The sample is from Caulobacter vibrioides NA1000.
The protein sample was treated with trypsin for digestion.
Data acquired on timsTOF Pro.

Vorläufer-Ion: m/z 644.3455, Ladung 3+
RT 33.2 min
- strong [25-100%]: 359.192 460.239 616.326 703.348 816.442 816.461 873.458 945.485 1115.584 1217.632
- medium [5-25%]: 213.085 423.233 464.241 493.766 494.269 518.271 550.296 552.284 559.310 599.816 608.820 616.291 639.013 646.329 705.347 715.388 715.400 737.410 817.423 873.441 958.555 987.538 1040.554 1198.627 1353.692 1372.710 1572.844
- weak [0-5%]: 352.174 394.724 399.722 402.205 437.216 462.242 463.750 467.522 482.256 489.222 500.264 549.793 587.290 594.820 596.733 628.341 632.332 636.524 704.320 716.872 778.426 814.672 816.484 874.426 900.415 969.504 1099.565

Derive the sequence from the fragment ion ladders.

The precursor ion at m/z 644.3455 carries charge 3+, so its neutral mass is 1930.015 Da.

The y-ion series, read from the C-terminus, with a start of 19.018 (water plus a proton):
y? 359.192: +340.174 = a gap, not read here
y? 460.239: +101.047 = T
y? 559.310: +99.071 = V
y? 616.326: +57.016 = G
y? 715.400: +99.074 = V
y? 945.485: +230.085 = a gap (could be E + T, in either order)
Beyond the last y ion, up to the whole peptide (MH+): 985.54 = a gap, not read here

b fragments, read from the N-terminus, starting with one proton (1.007):
b? 518.271: +517.264 = a gap, not read here
b? 646.329: +128.058 = Q
b? 703.348: +57.019 = G
b? 816.442: +113.094 = L/I
b? 873.458: +57.016 = G
b? 1115.584: +242.126 = a gap (could be E + L/I, or K + N, in either order)
b? 1372.710: +257.126 = a gap (could be A + W, or E + K, in either order)
b? 1572.844: +200.134 = a gap (could be L/I + S, or T + V, in either order)
From the end of the b ladder to the whole peptide (MH+, less water): 340.17 = a gap, not read here

Joining the ladders at b 873.458 and y 945.485: 113.09 = L/I
Joining the ladders at b 1115.584 and y 945.485: 129.04 = E
Joining the ladders at b 1115.584 and y 715.400: 101.05 = T

Result: <517.264>QGLGLETVGVT<340.174>, incomplete where a mass is shown. L is written for L/I.

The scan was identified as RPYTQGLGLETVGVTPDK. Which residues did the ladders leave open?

- RPYT: calculated 517.265, observed 517.264
- PDK: calculated 340.175, observed 340.174
The peptide's calculated mass is 1930.016 Da.

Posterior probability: 0.99
Peak identities: 359.192 = y3+ +PDK, 460.239 = y4+ +T, 559.310 = y5+ +V, 616.326 = y6+ +G, 715.400 = y7+ +V, 945.485 = y9+ +ET, 518.271 = b4+, 646.329 = b5+ +Q, 703.348 = b6+ +G, 352.174 = b6++, 816.442 = b7+ +L, 873.458 = b8+ +G, 493.766 = b9++ +L, 1115.584 = b10+ +E, 608.820 = b11++ +T, 1372.710 = b13+ +VG, 1572.844 = b15+ +VT, 464.241 = y9-H2O++, 1040.554 = y10-H2O+, 500.264 = b4-H2O+, 399.722 = b7-H2O++, 969.504 = b9-NH3+, 549.793 = b10-NH3++, 1198.627 = b11-H2O+, 599.816 = b11-H2O++, 213.085 = internal PD, 494.269 = b9++ 13C